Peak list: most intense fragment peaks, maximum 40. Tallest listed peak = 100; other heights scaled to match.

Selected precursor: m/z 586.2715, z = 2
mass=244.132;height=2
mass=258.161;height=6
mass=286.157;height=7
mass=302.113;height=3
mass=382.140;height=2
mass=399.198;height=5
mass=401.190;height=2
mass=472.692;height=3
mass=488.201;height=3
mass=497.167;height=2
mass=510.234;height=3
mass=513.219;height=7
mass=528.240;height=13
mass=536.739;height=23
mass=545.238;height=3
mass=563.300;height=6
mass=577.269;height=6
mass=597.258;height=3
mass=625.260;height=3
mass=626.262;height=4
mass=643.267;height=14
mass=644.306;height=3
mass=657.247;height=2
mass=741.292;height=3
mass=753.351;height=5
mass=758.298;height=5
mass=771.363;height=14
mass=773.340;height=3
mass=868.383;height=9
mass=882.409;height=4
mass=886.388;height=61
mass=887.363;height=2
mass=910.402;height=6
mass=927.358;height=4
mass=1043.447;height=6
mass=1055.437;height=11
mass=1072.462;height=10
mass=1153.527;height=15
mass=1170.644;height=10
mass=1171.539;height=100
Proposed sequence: VWDKDEHDK
Match probability: 99%
Mods: none
Molecular formula: C51H74N14O18
Calculated mass: 1170.5306 Da
Explained intensity: 82%
Bonds covered: 8 of 8
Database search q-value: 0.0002
What each peak is:
399.20: y3
528.24: y4
643.27: y5
771.36: y6
886.39: y7
1072.46: y8
536.74: y8^2+
286.16: b2
644.31: b5
773.34: b6
910.40: b7
513.22: b8^2+
244.13: y2-H2O
510.23: y4-H2O
625.26: y5-H2O
753.35: y6-H2O
868.38: y7-H2O
1055.44: y8-NH3
258.16: a2
882.41: a7
577.27: p-H2O^2+
1171.54: p
302.11: internal WD
488.20: internal DKDE
545.24: internal WDKD

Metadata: The sample originates from Adineta vaga. Experimental condition: material: whole animal soluble protein extract. For digestion, trypsin was used. Acquired on timsTOF Pro.